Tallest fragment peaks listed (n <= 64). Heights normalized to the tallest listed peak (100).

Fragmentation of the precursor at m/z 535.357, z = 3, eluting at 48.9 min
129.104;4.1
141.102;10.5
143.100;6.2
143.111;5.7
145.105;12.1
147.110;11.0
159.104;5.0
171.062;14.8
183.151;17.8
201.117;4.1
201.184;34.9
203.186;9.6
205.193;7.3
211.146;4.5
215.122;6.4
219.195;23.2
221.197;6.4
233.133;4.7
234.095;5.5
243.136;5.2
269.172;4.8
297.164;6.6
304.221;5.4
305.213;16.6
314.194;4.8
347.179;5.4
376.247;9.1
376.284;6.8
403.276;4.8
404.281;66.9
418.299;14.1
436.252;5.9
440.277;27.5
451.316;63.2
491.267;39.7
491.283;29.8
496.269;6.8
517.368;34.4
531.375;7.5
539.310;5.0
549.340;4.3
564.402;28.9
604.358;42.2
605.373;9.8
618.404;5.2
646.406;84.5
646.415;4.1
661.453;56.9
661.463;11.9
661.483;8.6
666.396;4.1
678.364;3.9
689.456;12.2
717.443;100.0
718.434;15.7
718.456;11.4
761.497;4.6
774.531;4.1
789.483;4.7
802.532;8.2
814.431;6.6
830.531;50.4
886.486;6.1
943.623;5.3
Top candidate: (itraq8)-VLEALLPLK(itraq8)
How sure: 0.99
Modifications: an iTRAQ 8-plex tag on the N-terminus and an iTRAQ 8-plex tag on K9; Elemental formula: C62[13C]14H134N16[15N]2O18; Share of listed intensity explained: 51%; Backbone bonds with an ion: 8 of 8; Stretches of unproven order: none
Peak identities: 717.443 [b4]; 646.406 [b3]; 404.281 [b1]; 451.316 [y1]; 661.453 [y3]; 830.531 [b5]; 517.368 [b2]; 564.402 [y2]; 305.213 [intact tag]; 802.532 [parent^2]; 376.284 [a1]; 943.623 [b6]; 243.136 [int(LE)]; 618.404 [a3]; 774.531 [y4]

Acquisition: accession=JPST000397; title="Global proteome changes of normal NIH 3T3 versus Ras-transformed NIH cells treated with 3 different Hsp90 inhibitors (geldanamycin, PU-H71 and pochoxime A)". Origin (species): Mus musculus. Experimental condition: material: cultured fibroblast cells; time: 24 h treatment; medium: DMEM with 10% fetal bovine serum; mixed in run: normal NIH-3T3 and Ras-transformed NIH-3T3 cells treated with vehicle (DMSO), geldanamycin, PU-H71 or pochoxime A. The protease here was trypsin. Instrument of acquisition: TripleTOF 5600.